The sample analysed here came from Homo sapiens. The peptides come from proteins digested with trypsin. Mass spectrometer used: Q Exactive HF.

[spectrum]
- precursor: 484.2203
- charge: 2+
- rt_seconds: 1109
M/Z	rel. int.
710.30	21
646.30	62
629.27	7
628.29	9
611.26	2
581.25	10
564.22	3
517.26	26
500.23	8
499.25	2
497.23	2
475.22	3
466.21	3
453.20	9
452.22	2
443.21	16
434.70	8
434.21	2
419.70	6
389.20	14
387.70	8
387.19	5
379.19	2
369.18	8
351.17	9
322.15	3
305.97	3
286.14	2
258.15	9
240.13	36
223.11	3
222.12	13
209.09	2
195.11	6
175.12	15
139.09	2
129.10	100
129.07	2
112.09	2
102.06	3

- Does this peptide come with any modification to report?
  Yes, record oxidation on M6.

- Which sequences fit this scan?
  EKEQMM(+15.99)R (0.95)

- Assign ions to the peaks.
  a1	102.06
imm R-17	112.09
y1	175.12
b2-18	240.13
y2-64	258.15
y2	322.15
b3-18	369.18
b3	387.19
y6-64(2+)	387.70
y3-64	389.20
y6(2+)	419.70
y3	453.20
precursor-18(2+)	475.22
b4-18	497.23
y4-64	517.26
y4-17	564.22
y4	581.25
b5-18	628.29
b5	646.30
y5	710.30

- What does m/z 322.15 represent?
  m/z 322.15: y2, the last 2 residues (MR), charge 1+.

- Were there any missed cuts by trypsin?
  Missed cleavage count: 1; located after K2.

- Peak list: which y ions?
  y1, y2, y3, y4, y5 and y6.

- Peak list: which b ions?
  b3 and b5.